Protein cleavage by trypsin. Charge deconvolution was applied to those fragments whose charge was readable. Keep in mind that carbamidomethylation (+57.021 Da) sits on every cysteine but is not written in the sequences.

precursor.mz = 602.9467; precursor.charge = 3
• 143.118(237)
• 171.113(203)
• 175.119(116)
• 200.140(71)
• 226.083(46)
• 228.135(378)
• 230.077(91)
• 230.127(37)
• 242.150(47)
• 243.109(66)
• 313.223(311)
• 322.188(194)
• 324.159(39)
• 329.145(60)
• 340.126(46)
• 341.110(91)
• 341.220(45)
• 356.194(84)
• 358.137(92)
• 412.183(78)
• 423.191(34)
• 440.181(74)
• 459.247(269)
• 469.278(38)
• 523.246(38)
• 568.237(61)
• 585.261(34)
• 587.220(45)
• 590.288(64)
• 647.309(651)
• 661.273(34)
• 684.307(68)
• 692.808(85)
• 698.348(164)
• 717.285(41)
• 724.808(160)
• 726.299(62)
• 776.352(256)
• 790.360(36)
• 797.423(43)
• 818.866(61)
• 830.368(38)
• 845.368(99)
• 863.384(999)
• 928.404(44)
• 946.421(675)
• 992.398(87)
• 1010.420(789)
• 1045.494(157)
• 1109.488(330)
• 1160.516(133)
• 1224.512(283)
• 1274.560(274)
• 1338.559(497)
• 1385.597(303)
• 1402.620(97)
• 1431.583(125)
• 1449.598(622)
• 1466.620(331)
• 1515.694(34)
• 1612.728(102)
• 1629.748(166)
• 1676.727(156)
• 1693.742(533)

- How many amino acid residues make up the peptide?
  Its length is 16 residues.

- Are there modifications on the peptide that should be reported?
  Yes. Reportable: oxidation on M9.

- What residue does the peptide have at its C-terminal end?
  R (arginine).

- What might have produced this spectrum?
  - IGGIQNDVM[+15.9949]SEGMHFR - 0.99

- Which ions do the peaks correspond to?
    143.118 a2
  171.113 b2
  175.119 y1
  200.140 a3
  228.135 b3
  230.077 internal ND
  230.127 y3^2+
  242.150 internal IQ
  243.109 internal QN
  313.223 a4
  322.188 y2
  324.159 y5^2+
  329.145 internal NDV
  341.220 b4
  356.194 internal IQN
  358.137 internal QND
  423.191 y7-H2O^2+
  459.247 y3
  469.278 b5
  590.288 y4
  647.309 y5
  661.273 y11-NH3^2+
  698.348 b7
  724.808 y12-H2O^2+
  776.352 y6
  790.360 y13^2+
  797.423 b8
  818.866 y14^2+
  845.368 y7-H2O
  863.384 y7
  946.421 y8-CH4SO
  1010.420 y8
  1045.494 y9-CH4SO
  1109.488 y9
  1160.516 y10-CH4SO
  1224.512 y10
  1274.560 y11-CH4SO
  1338.559 y11
  1402.620 y12-CH4SO
  1449.598 y12-NH3
  1466.620 y12
  1515.694 y13-CH4SO
  1629.748 y15-CH4SO
  1676.727 y15-NH3
  1693.742 y15

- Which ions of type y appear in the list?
  y1, y2, y3, y4, y5, y6, y7, y8, y9, y10, y11, y12, y13, y14 and y15.

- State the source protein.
  Prohibitin (LOC113495703, A0A7E5VQE8, Trichoplusia ni), residues 57 to 72.

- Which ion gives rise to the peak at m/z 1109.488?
  The annotation at m/z 1109.488 is y9, which stands for the last 9 residues (VMSEGMHFR), charge 1+.